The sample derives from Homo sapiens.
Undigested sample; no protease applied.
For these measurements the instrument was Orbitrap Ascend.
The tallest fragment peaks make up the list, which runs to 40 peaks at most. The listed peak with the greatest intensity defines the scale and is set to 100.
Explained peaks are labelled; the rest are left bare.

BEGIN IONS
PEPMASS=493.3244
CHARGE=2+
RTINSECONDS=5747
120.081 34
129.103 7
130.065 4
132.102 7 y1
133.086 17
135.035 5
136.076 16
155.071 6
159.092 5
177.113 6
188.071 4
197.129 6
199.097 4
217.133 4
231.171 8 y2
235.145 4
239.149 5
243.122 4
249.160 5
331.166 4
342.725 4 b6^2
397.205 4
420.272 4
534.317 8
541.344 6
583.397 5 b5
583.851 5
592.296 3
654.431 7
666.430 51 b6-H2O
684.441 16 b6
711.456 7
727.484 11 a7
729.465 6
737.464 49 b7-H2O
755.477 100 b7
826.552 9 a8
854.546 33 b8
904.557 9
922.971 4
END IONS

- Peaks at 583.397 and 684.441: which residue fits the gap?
  The interval measures 101.044 and matches threonine (T), residue mass 101.048.

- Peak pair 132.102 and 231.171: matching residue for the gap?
  The gap is 99.069, which matches valine (V), residue mass 99.068.

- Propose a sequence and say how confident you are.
  RSIILTAVL (confidence 95%)